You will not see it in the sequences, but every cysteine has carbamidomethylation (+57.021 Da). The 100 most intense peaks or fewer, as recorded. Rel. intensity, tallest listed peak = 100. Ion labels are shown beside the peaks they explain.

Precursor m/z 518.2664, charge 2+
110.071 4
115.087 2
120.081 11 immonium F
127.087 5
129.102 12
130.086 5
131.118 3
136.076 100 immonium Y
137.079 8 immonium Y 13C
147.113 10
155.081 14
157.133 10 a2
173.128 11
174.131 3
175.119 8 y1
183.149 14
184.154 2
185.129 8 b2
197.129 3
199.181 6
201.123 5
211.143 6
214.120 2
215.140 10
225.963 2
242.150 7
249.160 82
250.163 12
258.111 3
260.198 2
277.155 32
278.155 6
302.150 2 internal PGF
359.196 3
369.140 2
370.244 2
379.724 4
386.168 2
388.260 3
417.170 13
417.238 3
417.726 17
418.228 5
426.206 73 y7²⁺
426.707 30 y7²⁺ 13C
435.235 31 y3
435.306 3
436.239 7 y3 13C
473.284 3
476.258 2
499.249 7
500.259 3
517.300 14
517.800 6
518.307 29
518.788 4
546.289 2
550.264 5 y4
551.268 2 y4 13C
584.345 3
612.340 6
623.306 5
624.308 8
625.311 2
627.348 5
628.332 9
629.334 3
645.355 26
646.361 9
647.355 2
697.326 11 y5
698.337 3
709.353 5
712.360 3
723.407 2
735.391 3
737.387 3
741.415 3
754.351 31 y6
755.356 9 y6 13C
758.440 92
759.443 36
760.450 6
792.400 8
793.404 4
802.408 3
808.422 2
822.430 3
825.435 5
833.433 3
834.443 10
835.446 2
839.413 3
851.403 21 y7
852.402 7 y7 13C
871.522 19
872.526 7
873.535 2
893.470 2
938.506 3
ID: LAPGFDPYR
Probability correct: 0.99
PTMs: none
Theoretical neutral mass: 1034.5185 Da
Precursor error: -0.3 ppm
Cleavages seen: 6 of 8
From protein: peptidylprolyl isomerase (fkbp9, A0A8D3BT89)
Taxon: Scophthalmus maximus
Measured neutral mass: 1034.518 Da
Order not shown by the fragments: L1-A2, P7-Y8
Likely co-fragmented peptide: AAALYEELR, 2+, precursor 518.27. Ions: 214.120 = b3 | 546.289 = y4 | 709.353 = y5 | 822.430 = y6 | 893.470 = y7

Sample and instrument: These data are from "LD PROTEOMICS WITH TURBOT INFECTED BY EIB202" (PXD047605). Organism of origin: Scophthalmus maximus. The sample: material: liver lipid droplets; time: 48 hours post-injection; treatment: PBS injection (control). The protease used was trypsin. Acquisition details: instrument Q Exactive HF, fragmentation HCD.